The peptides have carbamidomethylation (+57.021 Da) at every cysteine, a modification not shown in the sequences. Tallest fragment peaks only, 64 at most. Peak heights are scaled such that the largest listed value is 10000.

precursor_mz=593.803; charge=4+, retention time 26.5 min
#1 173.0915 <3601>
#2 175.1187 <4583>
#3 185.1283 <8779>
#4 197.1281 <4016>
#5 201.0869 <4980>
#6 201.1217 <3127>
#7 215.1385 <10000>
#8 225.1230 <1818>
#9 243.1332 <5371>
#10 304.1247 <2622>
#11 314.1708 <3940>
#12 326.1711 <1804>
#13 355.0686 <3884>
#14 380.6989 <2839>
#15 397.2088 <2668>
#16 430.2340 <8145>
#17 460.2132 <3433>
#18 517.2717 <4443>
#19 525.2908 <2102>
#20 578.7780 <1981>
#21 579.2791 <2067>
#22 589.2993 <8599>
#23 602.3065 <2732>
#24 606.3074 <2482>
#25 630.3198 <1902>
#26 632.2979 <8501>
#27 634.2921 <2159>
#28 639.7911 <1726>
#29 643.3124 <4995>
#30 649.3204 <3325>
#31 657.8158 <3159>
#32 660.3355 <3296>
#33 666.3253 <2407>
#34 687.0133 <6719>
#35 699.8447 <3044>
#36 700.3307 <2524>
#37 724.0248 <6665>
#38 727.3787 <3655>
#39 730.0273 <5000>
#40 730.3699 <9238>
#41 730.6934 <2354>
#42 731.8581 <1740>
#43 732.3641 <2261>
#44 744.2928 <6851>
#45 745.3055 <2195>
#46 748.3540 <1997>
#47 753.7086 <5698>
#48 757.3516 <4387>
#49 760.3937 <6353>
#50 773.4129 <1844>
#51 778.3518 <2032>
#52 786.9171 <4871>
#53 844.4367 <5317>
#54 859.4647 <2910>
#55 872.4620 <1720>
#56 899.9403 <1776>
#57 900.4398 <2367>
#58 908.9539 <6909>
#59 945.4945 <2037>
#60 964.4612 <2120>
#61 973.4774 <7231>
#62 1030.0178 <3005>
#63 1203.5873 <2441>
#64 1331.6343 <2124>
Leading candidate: LAELEEDLKQTQDVKDNVER - 99%
Intensity explained: 65%
Bonds covered: 15 of 19
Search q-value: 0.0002
Protein match: Uncharacterized protein (pdam_00001018, A0A3M6T619)
Stretches of unproven order: T11-D13, N17-E19
Identified fragments:
  173.0915 int AE-CO
  175.1187 y1+
  185.1283 b2+
  201.0869 int AE
  215.1385 int EL-CO
  225.1230 int EL-H2O
  243.1332 int EL
  314.1708 b3+
  380.6989 y6++
  430.2340 y7++
  517.2717 y4+
  589.2993 precursor-H2O++++
  602.3065 y10++
  606.3074 y15+++
  632.2979 y5+
  649.3204 y16+++
  657.8158 y11-NH3++
  666.3253 y11++
  687.0133 y17+++
  730.0273 y18+++
  730.3699 y12++
  753.7086 y19+++
  760.3937 y6+
  786.9171 y13++
  844.4367 y14++
  859.4647 y7+
  899.9403 y15-H2O++
  900.4398 y15-NH3++
  908.9539 y15++
  964.4612 y16-H2O++
  973.4774 y16++
  1030.0178 y17++
  1203.5873 y10+
  1331.6343 y11+

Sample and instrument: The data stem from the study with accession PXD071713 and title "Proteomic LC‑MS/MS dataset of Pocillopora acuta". Origin (species): Pocillopora acuta. Recorded for this sample: material: whole larvae (pool of 10); time: stage 4 settler. Digested with trypsin. Instrument: Q Exactive HF, HCD.